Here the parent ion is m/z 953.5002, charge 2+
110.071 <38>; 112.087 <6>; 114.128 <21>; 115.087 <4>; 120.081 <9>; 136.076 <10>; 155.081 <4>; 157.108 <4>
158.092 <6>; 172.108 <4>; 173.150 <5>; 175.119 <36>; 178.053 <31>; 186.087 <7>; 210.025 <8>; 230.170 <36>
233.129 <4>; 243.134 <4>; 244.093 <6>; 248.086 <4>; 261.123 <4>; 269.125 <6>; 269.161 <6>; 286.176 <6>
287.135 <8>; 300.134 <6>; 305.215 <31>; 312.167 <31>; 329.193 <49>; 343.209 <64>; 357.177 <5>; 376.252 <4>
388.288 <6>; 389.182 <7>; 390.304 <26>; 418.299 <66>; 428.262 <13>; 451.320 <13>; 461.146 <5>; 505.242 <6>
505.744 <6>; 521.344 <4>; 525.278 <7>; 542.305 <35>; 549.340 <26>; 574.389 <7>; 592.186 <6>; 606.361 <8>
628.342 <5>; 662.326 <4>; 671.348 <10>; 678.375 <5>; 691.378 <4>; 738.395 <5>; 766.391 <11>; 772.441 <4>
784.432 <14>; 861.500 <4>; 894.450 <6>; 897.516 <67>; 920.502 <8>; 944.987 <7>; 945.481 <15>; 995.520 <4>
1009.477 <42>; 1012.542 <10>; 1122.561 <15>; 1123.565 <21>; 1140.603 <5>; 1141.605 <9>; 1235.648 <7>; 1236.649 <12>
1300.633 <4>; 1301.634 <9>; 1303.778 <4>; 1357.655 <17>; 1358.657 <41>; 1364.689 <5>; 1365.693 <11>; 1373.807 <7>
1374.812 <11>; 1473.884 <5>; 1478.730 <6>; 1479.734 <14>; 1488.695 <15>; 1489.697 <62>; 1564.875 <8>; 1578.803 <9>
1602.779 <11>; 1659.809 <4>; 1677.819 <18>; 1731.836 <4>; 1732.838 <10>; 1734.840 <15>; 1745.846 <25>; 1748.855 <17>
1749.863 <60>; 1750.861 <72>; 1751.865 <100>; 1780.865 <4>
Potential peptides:
#1 (+304.21)-LMGC(+57.02)QDILENVPGR | high
Precursor mass error: +4.5 ppm
Intensity explained: 41%
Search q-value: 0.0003
From protein: Serine/threonine-protein kinase N2 (Pkn2, Q8BWW9)
Protein positions: 334-347
Species: Mus musculus
Order not fixed by the main ion series: P12-G13
Fragment assignments:
- 175.119: y1 +R
- 329.193: y3 +PG
- 428.262: y4 +V
- 542.305: y5 +N
- 671.348: y6 +E
- 784.432: y7 +L
- 897.516: y8 +I
- 1012.542: y9 +D
- 1140.603: y10 +Q
- 1300.633: y11 +C(+57.02)
- 1357.655: y12 +G
- 1488.695: y13 +M
- 418.299: b1 +(+304.21)-L
- 549.340: b2 +M
- 606.361: b3 +G
- 766.391: b4 +C(+57.02)
- 894.450: b5 +Q
- 1009.477: b6 +D
- 1122.561: b7 +I
- 1235.648: b8 +L
- 1364.689: b9 +E
- 1478.730: b10 +N
- 157.108: y1-H2O
- 158.092: y1-NH3
- 312.167: y3-NH3
- 525.278: y5-NH3
- 995.520: y9-NH3
- 1123.565: y10-NH3
- 390.304: a1
- 521.344: a2
- 738.395: a4
- 944.987: precursor-NH3 2+
- 357.177: int QDI
- 461.146: int GC(+57.02)QD
- 112.087: imm R-NH3
- 305.215: intact tag
- 945.481: precursor-NH3 2+ iso1

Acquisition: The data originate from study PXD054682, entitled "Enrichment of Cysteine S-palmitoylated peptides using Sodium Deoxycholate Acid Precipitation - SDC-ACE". The study covers Acyrthosiphon pisum and Mus musculus. Recorded for this sample: material: tissue membrane protein fraction (pooled TMT mix of six tissues); tmt channels: kidney, heart, brain, liver, brown adipose tissue, white adipose tissue (2 replicates each), tissue mixture; extract: SDC-ACE enriched de-palmitoylated peptides; method: TMTpro labelling, high pH RP fractionation, Orbitrap Exploris 480, HCD; fraction: high pH fraction 05. Digestion protease: trypsin. Fragmentation | HCD.